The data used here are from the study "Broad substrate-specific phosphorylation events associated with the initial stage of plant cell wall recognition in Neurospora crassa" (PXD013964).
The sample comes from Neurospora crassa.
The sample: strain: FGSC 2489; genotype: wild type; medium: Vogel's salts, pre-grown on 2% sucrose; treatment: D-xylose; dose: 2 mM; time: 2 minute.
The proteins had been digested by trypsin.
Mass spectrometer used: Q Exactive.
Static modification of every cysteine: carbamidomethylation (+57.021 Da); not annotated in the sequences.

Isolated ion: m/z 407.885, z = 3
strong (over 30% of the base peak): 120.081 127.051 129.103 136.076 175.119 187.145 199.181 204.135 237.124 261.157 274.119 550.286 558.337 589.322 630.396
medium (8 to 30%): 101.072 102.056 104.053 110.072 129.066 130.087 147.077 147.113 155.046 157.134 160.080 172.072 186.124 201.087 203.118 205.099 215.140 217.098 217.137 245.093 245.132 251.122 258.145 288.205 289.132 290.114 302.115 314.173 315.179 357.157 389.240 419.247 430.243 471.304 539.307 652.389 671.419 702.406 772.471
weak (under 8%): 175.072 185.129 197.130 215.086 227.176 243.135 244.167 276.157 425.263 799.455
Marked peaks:
120.081  imm F
558.337  y5
129.103  y1-H2O
147.113  y1
772.471  y7
172.072  b2
671.419  y6
155.046  b2-NH3
104.053  imm M
315.179  int SAR
471.304  y4
130.087  y1-NH3
302.115  b3-NH3
244.167  y2
Proposed peptides:
* GNFMTLSARPK (confident, 99%)
Mods: none; Chemical formula: C53H88N16O15S; Calculated monoisotopic mass: 1220.6336 Da; Share of listed intensity explained: 31%; Cleavages seen: 7 of 10; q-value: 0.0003; Source protein: Protein kinase activator (mob-2b, Q7SD46); Residues whose order the peaks leave open: G1-N2, F3-M4, A8-R9